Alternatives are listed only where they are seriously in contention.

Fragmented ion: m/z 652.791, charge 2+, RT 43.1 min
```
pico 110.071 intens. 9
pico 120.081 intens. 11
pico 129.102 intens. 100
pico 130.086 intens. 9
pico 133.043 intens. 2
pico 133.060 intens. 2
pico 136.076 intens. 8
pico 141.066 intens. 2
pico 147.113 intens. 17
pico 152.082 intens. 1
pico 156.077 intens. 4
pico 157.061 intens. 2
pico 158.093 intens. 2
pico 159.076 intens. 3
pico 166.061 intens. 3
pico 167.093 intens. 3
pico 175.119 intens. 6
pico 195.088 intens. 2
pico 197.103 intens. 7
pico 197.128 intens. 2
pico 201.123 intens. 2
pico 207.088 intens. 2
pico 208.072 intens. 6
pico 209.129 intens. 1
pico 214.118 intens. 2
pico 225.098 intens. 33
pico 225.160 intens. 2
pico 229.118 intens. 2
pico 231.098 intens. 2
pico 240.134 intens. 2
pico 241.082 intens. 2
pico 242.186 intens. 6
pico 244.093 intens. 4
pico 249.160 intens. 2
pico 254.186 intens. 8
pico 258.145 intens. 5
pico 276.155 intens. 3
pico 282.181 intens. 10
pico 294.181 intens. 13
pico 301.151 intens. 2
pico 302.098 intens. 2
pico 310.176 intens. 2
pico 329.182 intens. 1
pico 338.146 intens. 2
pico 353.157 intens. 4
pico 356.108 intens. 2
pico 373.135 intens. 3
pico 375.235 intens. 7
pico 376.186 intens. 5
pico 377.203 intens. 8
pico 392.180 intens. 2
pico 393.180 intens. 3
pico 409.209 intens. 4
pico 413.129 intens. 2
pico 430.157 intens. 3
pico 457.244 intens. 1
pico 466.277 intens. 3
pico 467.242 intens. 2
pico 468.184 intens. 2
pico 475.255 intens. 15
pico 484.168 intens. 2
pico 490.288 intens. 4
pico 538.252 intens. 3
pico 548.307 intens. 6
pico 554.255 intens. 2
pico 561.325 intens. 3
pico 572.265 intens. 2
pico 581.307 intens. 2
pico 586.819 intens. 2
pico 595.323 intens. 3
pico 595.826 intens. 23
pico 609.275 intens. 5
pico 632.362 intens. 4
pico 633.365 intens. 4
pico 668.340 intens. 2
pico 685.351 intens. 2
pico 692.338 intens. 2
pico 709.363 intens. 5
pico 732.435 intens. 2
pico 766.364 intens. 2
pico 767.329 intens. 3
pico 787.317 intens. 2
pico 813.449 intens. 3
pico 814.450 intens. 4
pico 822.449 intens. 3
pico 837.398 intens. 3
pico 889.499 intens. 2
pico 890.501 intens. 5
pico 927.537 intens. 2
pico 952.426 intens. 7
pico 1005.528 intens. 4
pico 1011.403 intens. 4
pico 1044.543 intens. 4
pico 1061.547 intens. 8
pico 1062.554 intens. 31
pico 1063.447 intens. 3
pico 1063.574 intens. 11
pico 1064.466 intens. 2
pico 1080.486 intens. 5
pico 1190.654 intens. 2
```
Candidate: SHQDADIEDFK
Conf.: secure
Other possibilities: none found
Modified residues: none
Elemental formula: C55H81N15O22
Share of listed intensity explained: 44%
Backbone bonds with an ion: 9 of 10
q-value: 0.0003
Protein match: Endoplasmic reticulum chaperone BiP (HSPA5, Q0VCX2)
Position in protein: 608-618
Protein's organism: Bos taurus
Measured neutral mass: 1303.567 Da
Peptide ends: one end was not made by the enzyme
Order taken from the database: D6-I7
Identified fragments:
* 129.102 = y1-H2O
* 225.098 = b2
* 147.113 = y1
* 294.181 = y2
* 120.081 = imm(F)
* 130.086 = y1-NH3
* 110.071 = imm(H)
* 952.426 = y8
* 197.103 = a2
* 1080.486 = y9
* 609.275 = y10++
* 1011.403 = b9
* 353.157 = b3
* 409.209 = y3
* 538.252 = y4
* 767.329 = b7
* 837.398 = y7
* 430.157 = int QDAD
* 468.184 = b4
* 392.180 = y3-NH3
* 207.088 = b2-H2O
* 302.098 = int DAD
* 766.364 = y6

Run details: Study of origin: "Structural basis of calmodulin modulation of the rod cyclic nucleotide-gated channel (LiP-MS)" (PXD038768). Organism(s): Bos taurus. Proteins were cut into peptides with trypsin. The spectra come from Orbitrap Exploris 480, and fragmentation was by HCD.